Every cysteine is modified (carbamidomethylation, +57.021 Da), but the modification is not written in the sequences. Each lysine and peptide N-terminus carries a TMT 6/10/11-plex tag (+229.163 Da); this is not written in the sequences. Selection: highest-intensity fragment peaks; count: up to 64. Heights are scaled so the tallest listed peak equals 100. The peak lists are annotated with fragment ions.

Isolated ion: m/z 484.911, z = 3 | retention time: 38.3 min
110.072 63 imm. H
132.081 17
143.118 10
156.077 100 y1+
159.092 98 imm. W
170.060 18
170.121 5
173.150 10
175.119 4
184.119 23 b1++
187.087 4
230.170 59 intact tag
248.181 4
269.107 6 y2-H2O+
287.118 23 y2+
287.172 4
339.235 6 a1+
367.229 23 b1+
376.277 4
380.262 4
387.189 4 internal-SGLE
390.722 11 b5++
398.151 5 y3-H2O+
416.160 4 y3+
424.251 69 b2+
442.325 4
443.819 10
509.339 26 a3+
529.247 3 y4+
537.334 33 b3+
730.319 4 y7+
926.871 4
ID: HGLWGSGLEMH (very strong)
Modified residues: only the fixed ones
Theoretical neutral mass: 1451.7183 Da
Share of listed intensity explained: 85%
Bond coverage: 9 of 10
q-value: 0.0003
Species: Danio rerio
Specificity: one end was not made by the enzyme
Order taken from the database: S6-G7

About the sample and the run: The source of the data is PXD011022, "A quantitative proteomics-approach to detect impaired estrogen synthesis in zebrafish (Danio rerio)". The sample was sourced from Danio rerio. Sample conditions: material: liver; time: 21 days exposure. The protein sample was treated with trypsin for digestion. The mass spectrometer was Q Exactive.